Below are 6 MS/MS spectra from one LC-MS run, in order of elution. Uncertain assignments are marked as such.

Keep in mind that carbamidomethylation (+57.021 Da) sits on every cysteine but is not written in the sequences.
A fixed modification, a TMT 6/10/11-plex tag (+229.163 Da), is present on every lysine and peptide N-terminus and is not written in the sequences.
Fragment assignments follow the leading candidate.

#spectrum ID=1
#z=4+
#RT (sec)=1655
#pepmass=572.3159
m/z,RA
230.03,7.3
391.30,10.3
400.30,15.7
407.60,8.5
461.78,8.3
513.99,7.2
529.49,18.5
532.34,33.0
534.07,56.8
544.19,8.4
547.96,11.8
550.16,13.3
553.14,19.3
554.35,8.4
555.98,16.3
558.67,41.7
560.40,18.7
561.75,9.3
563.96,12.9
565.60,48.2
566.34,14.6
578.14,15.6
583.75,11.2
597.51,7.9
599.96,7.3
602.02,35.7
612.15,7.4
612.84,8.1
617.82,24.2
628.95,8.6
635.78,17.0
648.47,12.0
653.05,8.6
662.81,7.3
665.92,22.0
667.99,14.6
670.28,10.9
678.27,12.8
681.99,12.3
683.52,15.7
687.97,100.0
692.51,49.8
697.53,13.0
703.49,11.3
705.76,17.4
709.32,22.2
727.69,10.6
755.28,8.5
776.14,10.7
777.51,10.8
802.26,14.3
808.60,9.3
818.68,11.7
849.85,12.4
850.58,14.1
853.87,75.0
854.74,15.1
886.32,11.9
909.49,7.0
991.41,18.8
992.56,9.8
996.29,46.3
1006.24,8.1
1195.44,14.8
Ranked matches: no confident match

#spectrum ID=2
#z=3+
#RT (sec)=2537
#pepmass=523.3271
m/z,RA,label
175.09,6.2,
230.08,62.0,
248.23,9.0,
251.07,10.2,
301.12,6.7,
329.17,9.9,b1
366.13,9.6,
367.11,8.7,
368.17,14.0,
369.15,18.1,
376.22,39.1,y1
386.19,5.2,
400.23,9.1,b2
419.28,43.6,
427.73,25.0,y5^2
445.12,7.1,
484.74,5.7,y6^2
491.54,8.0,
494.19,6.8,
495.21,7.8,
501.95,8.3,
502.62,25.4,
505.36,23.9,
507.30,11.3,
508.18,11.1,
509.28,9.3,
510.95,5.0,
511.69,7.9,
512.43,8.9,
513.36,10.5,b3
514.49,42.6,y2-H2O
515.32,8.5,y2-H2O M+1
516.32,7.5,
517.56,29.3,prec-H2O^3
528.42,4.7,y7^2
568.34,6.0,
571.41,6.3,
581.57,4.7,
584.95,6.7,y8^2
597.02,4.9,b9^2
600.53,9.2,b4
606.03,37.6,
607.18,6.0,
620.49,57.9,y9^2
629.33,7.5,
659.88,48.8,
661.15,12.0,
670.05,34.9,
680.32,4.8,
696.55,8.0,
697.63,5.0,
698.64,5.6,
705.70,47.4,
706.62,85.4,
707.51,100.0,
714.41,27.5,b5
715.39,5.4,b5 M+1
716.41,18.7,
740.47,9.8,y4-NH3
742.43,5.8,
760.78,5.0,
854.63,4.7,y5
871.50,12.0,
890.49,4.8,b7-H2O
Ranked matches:
* VAISNPPQRK (85%)
* other (15%)
Formula: C64[13C]8H124N18[15N]2O18
Backbone bonds with an ion: 6 of 9

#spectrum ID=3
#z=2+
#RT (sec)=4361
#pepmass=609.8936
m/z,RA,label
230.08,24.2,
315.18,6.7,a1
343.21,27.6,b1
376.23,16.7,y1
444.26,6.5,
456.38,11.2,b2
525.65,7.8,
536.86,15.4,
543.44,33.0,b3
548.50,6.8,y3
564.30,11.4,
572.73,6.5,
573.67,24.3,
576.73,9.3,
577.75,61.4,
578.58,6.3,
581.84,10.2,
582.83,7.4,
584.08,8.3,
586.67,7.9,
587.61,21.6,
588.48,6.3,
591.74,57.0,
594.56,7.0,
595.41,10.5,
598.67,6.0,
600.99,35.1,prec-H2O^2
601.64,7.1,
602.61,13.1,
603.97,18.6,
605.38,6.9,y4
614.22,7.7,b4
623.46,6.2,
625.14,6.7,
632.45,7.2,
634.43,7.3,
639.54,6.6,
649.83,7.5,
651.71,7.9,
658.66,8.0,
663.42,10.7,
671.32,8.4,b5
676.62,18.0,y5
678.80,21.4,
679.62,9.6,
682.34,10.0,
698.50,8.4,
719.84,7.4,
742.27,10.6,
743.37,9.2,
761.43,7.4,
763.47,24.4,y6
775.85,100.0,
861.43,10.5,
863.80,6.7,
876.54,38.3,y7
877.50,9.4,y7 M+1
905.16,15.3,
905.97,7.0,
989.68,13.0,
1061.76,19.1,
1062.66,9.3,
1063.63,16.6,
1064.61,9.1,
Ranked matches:
* LLSAGATK (95%)
Formula: C49[13C]8H101N11[15N]2O15
Backbone bonds with an ion: 6 of 7

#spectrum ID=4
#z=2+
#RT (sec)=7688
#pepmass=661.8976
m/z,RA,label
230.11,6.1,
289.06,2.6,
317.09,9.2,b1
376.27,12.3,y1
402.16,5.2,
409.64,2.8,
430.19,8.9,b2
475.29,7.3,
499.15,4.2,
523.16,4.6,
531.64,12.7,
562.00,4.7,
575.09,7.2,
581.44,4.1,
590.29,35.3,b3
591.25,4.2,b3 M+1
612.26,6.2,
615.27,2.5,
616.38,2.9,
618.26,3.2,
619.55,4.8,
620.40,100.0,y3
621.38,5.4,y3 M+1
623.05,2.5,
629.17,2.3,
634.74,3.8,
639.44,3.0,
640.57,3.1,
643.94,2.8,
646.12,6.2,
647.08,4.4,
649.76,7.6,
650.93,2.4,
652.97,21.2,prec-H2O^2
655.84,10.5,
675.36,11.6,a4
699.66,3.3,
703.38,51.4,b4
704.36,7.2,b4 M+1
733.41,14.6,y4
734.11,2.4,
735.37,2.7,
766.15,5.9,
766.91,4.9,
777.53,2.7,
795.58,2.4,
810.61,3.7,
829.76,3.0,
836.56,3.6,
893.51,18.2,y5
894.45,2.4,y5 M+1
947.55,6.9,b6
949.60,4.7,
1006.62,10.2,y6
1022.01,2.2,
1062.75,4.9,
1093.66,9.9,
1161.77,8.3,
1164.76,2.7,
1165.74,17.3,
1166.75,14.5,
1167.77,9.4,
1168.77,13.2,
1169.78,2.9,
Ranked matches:
* SLCIPFK (90%)
Formula: C56[13C]8H105N11[15N]2O14S
Backbone bonds with an ion: 5 of 6

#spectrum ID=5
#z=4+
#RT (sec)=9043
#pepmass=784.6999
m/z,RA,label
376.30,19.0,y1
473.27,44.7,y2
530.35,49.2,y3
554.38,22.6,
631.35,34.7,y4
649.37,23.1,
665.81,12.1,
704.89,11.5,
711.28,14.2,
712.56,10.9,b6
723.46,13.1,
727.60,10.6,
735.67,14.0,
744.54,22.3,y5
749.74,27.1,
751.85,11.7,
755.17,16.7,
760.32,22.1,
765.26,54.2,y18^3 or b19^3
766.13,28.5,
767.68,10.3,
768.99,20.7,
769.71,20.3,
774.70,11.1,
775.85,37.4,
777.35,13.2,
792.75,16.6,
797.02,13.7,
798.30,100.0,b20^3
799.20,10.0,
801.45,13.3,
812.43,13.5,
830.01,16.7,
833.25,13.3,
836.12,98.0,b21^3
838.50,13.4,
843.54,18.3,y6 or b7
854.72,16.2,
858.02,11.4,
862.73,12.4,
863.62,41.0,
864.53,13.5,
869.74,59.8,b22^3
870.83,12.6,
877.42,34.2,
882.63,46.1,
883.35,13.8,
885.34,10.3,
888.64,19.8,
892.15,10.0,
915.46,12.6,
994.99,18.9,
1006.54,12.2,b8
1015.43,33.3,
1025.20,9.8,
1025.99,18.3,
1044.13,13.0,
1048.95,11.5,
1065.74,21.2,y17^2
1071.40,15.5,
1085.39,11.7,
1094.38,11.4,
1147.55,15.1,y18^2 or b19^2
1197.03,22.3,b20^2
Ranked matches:
* AALVAGMYPNLVHVDRENLVLTGPK (90%)
Formula: C136[13C]8H237N35[15N]2O38S
Backbone bonds with an ion: 7 of 24

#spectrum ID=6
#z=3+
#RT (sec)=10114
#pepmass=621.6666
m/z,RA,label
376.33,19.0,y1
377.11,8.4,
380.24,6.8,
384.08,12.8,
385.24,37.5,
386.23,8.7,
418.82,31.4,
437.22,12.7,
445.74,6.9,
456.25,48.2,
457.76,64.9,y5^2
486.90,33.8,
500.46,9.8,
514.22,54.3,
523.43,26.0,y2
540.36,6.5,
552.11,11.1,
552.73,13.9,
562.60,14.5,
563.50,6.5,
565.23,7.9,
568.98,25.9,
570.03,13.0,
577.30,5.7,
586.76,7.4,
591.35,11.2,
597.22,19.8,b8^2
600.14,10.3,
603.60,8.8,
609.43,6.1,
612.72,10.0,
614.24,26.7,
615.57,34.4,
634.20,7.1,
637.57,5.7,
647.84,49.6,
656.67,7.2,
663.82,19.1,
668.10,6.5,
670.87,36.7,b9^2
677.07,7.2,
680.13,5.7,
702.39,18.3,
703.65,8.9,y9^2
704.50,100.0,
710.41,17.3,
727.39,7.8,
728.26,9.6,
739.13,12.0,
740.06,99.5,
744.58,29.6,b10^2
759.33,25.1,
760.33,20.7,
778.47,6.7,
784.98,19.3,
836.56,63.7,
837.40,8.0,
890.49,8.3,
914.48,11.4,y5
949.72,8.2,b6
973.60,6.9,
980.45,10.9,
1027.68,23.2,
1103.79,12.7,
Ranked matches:
* NNLQIHEDFM[Oxidation]K (25%)
* other (75%)

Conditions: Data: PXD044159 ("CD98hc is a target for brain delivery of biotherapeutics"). Organism(s): Homo sapiens. Brain capillaries lysed in DDM buffer, sonicated, reduced/alkylated, TCA-precipitated, LysC/trypsin digested, TMT 10-plex labelled, pooled, high-pH reversed-phase fractionated into 8 fractions; LC-MS2/MS3 on Orbitrap Fusion. Proteins were proteolysed with trypsin. Run on Orbitrap Fusion, fragmented with CID. MS2 resolution: low (0.5 m/z tolerance).